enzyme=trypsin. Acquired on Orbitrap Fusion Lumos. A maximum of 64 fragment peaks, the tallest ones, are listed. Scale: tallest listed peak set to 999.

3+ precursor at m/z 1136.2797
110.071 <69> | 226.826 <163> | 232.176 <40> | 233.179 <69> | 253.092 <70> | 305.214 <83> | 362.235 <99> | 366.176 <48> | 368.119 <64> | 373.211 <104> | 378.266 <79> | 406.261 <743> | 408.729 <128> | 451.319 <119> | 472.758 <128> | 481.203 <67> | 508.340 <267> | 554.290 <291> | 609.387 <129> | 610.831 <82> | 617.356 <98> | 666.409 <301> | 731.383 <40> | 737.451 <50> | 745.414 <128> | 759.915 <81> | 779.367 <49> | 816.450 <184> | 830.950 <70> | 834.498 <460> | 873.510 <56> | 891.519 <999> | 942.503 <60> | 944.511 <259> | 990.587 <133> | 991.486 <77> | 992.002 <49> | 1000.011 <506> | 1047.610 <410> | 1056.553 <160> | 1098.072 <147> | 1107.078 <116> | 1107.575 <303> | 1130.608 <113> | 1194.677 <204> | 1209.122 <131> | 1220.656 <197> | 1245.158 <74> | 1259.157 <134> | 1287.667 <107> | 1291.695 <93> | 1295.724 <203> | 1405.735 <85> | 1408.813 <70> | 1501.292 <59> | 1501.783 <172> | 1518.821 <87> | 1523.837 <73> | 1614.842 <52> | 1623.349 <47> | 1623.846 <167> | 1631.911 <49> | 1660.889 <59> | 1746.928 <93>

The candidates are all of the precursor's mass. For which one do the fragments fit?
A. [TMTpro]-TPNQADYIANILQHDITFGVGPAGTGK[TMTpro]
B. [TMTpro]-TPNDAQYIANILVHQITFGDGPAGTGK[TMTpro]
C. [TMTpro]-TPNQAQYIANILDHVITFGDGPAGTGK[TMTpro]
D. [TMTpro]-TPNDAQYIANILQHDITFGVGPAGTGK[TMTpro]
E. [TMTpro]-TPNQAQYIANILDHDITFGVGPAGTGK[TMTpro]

Option: E; peptide: [TMTpro]-TPNQAQYIANILDHDITFGVGPAGTGK[TMTpro]. b and y ions matched: 26 for A, 10 for B, 24 for C, 24 for D and 33 for E.

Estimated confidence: 99%
Fragment annotation: immonium H 110.07, DH internal 253.09, whole tag 305.21, LDH internal 366.18, DHD internal 368.12, a1 378.27, b1 406.26, y1 451.32, LDHD internal 481.20, y2 508.34, y3 609.39, b3 617.36, y4 666.41, y5 737.45, b4 745.41, b5 816.45, y14++ 830.95, y6 834.50, y7-H2O 873.51, y7 891.52, b14++ 942.50, b6 944.51, y8 990.59, b15++ 1000.01, y9 1047.61, b16++ 1056.55, b17-H2O++ 1098.07, b17++ 1107.08, b7 1107.58, parent-NH3+++ 1130.61, y10 1194.68, b19++ 1209.12, b8 1220.66, y22-NH3++ 1287.67, b9 1291.70, y11 1295.72, b10 1405.74, y12 1408.81, y26++ 1501.29, b11-NH3 1501.78, b11 1518.82, y13 1523.84, b12 1631.91, y14 1660.89, b13 1746.93